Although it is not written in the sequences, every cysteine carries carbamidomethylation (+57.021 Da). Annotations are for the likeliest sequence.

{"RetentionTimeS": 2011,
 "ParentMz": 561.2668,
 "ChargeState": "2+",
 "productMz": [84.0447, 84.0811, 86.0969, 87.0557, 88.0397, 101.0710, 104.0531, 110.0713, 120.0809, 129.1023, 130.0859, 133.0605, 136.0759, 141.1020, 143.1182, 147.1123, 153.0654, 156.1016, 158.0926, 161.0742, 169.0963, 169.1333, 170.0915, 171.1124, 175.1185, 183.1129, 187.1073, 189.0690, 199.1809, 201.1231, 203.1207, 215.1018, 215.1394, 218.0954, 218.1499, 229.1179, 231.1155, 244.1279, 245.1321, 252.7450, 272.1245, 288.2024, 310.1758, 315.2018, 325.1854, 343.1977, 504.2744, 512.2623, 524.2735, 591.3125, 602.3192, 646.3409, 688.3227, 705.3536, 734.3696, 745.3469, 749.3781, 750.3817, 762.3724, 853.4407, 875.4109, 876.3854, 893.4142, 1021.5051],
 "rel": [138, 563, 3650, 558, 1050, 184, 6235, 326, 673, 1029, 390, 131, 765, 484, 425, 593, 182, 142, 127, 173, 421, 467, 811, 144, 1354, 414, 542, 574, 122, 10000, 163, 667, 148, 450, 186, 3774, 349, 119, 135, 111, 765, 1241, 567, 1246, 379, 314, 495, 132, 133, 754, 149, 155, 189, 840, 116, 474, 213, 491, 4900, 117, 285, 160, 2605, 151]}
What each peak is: 175.1185 (y1 +R), 288.2024 (y2 +L), 504.2744 (y4 +SE), 591.3125 (y5 +S), 705.3536 (y6 +N), 762.3724 (y7 +G), 893.4142 (y8 +M), 229.1179 (b2 +DL), 158.0926 (y1-NH3), 688.3227 (y6-NH3), 745.3469 (y7-NH3), 876.3854 (y8-NH3), 88.0397 (a1), 201.1231 (a2), 161.0742 (internal MG-CO), 189.0690 (internal MG), 245.1321 (internal LM), 84.0447 (imm E-H2O), 86.0969 (imm L/I), 87.0557 (imm N), 104.0531 (imm M)
Ranked matches: {"DLMGNSSELR": 0.99}
Monoisotopic mass: 1120.5183 Da
Precursor error: +0.7 ppm
Cleavages seen: 7 of 9
Source protein: Protein YhgF (yhgF, P46837)
Location: 589-598
Observed mass: 1120.519 Da

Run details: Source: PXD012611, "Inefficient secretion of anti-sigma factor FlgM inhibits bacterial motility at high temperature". The biological material was derived from Escherichia coli. Experimental condition: run type: fraction series; material: cells; pool: peptides of all growth temperatures (37°C and 42°C); extract: high pH reversed-phase peptide fraction. The enzyme used for digestion was trypsin. The instrument was Q Exactive.